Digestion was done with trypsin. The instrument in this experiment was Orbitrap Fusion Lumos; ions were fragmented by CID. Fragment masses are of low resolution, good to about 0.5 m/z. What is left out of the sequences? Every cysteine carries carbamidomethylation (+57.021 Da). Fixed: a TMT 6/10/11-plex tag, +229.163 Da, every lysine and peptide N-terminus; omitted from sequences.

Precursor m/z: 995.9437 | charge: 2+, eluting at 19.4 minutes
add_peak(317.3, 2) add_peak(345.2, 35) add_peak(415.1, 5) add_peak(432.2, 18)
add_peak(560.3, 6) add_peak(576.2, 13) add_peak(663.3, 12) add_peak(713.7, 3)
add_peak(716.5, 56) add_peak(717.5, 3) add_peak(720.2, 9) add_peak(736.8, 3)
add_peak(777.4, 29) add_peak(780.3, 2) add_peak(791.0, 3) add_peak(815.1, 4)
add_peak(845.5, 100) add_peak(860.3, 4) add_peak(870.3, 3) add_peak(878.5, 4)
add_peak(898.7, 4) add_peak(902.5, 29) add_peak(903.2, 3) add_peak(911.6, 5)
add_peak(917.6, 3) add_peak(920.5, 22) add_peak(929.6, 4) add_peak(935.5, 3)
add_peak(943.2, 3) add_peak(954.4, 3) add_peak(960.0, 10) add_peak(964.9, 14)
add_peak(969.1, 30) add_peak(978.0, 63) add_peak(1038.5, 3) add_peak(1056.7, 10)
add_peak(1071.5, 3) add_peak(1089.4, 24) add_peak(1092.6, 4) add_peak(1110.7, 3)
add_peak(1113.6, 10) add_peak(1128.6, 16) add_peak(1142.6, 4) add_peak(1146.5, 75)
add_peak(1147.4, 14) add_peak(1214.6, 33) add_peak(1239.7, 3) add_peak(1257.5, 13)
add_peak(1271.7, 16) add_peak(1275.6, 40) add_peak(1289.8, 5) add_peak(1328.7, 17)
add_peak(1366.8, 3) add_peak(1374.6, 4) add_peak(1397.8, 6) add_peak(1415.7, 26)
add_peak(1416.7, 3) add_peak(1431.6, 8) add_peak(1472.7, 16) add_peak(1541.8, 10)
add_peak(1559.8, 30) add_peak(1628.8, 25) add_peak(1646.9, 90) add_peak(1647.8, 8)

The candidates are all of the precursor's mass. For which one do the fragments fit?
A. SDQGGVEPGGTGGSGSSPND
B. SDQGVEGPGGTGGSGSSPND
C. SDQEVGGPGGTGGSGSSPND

Answer B: SDQGVEGPGGTGGSGSSPND. Ion matches (b and y): 23 for A, 27 for B and 24 for C.

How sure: confident, 99%
Peaks accounted for:
* 845.5 = b6
* 1646.9 = b17
* 1146.5 = y14
* 716.5 = b5
* 1275.6 = y15
* 345.2 = y3
* 1214.6 = b11
* 1559.8 = y18 or b16
* 777.4 = y9
* 902.5 = b7
* 1415.7 = b14
* 1628.8 = b17-H2O
* 1089.4 = y13
* 432.2 = y4 or b2
* 1328.7 = b13
* 1472.7 = b15
* 1271.7 = b12
* 1147.4 = y14 M+1
* 1257.5 = y15-H2O
* 576.2 = y6
* 663.3 = y7
* 1056.7 = b9
* 1113.6 = b10
* 1541.8 = b16-H2O
* 720.2 = y8
* 1647.8 = b17 M+1
* 1431.6 = y17
* 560.3 = b3
* 1397.8 = b14-H2O
* 415.1 = y4-NH3
* 878.5 = y10
* 1374.6 = y16
* 1416.7 = b14 M+1
* 935.5 = y11
* 717.5 = b5 M+1
* 1038.5 = b9-H2O
* 1071.5 = y13-H2O
* 317.3 = b1